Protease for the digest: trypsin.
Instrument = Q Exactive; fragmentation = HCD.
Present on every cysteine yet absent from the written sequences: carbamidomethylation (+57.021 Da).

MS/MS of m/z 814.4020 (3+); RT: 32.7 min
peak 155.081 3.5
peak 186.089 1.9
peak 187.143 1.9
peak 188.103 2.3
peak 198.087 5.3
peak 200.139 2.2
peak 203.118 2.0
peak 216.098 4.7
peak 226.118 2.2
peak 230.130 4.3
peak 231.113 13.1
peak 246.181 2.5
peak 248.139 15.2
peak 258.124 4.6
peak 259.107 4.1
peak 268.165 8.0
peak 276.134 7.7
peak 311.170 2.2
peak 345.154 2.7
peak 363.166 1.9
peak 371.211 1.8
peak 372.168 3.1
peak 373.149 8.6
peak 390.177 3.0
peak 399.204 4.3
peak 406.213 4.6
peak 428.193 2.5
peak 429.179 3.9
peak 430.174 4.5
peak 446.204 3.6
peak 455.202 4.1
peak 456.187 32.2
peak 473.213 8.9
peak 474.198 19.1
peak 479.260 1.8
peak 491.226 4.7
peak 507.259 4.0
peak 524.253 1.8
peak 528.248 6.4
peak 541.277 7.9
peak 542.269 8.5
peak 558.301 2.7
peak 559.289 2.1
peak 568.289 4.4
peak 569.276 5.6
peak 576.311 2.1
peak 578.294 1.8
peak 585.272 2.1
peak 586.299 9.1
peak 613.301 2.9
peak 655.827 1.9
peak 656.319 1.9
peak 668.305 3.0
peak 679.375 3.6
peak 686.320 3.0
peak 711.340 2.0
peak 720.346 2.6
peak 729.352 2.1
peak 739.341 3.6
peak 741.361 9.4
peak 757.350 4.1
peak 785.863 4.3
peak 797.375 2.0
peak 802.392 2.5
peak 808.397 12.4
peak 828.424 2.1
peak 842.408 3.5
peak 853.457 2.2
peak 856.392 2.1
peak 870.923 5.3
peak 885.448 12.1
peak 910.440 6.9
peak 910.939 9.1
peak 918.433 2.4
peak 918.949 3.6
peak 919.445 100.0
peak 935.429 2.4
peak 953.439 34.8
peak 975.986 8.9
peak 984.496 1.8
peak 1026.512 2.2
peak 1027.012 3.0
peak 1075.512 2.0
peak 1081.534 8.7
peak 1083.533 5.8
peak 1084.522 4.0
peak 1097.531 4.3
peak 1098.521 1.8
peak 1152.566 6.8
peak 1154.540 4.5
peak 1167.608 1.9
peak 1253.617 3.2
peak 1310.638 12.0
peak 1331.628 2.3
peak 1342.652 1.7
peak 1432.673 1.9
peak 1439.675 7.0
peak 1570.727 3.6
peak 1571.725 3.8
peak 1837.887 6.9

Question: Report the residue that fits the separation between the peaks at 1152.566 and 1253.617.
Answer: Gap of 101.051 observed, consistent with residue mass 101.048 for threonine (T).

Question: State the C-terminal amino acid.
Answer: Lysine (K).

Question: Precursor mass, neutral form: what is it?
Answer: Subtract 1.00728 from the m/z and multiply the result by 3: 2440.184 Da.

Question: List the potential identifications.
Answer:
1) QFNTIPGLMEGTAKPDYATCVK	99%

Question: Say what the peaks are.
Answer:
y2: 246.181
y3: 406.213
y4: 507.259
y5: 578.294
y6: 741.361
y7: 856.392
y8: 953.439
y9: 1081.534
y9 2+: 541.277
y10: 1152.566
y11: 1253.617
y12: 1310.638
y12 2+: 655.827
y13: 1439.675
y13 2+: 720.346
y14: 1570.727
y14 2+: 785.863
y15 2+: 842.408
y16 2+: 870.923
y17: 1837.887
y17 2+: 919.445
y18 2+: 975.986
y19 2+: 1026.512
y20 2+: 1083.533
b2: 276.134
b3: 390.177
b4: 491.226
b20 2+: 1098.521
y8-H2O: 935.429
y13-H2O 2+: 711.340
y17-H2O 2+: 910.440
y17-NH3 2+: 910.939
b2-H2O: 258.124
b2-NH3: 259.107
b3-H2O: 372.168
b3-NH3: 373.149
b4-H2O: 473.213
b4-NH3: 474.198
b5-H2O: 586.299
b8-H2O: 853.457
b9-H2O: 984.496
b13-H2O: 1342.652
a2: 248.139
precursor-H2O 3+: 808.397
int(PG): 155.081
int(NT-CO): 188.103
int(NT-H2O): 198.087
int(AK): 200.139
int(NT): 216.098
int(IPG): 268.165
int(FNT-H2O): 345.154
int(FNT): 363.166
int(PGLM): 399.204
int(PGLME): 528.248
int(PGLMEG): 585.272
y19 2+ isotope: 1027.012
y14 isotope: 1571.725

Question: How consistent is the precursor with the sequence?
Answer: The theoretical m/z is 814.3995, which gives an error of +3.1 ppm.

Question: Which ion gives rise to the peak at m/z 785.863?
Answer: The m/z 785.863 peak is y14 2+, meaning the last 14 residues (MEGTAKPDYATCVK), charge 2+.

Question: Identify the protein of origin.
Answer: H(+)-exporting diphosphatase (LOC104239144, A0A1U7XM74, Nicotiana sylvestris), residues 612 to 633; number of other genes with the same peptide: 8.

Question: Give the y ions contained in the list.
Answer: y2, y3, y4, y5, y6, y7, y8, y9, y10, y11, y12, y13, y14, y15, y16, y17, y18, y19 and y20.